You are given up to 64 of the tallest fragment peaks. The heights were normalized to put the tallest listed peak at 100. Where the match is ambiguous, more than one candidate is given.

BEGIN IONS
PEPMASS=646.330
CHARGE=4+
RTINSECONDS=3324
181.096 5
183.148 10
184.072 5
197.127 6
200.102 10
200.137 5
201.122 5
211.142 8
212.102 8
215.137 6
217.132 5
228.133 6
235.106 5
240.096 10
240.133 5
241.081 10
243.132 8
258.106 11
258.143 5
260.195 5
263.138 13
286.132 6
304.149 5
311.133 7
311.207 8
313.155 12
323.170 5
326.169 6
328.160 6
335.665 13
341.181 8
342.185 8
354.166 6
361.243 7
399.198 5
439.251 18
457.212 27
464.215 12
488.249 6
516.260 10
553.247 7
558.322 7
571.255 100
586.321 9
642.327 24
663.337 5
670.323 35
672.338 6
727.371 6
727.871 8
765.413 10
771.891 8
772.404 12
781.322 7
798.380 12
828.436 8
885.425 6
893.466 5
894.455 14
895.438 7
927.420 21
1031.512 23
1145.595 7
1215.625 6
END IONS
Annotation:
197.127	internal-TL-H2O
200.102	internal-AQ
200.137	internal-VQ-CO
215.137	internal-TL
228.133	internal-VQ
240.096	internal-QE-H2O
243.132	internal-EL
258.106	internal-QE
260.195	y2
286.132	b4²⁺
328.160	internal-AQQ
335.665	b5²⁺
342.185	b2
361.243	y3
399.198	internal-AQQA
457.212	b3
464.215	b7²⁺
516.260	y8²⁺
553.247	b4-H2O
571.255	b4
642.327	a5
663.337	y11-H2O²⁺
670.323	b5
672.338	y11²⁺
727.371	y12-H2O²⁺
727.871	y12-NH3²⁺
765.413	y6
771.891	y13²⁺
798.380	b6
828.436	y14²⁺
894.455	y7
927.420	b7
1031.512	y8
1215.625	y10
Proposed peptides:
1. [Carbamidomethyl]-RQDNVQELAQQAIHEFQETLK - likely
Observed mass: 2581.291 Da

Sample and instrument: Digestion was done with trypsin. The spectra were recorded with HCD fragmentation.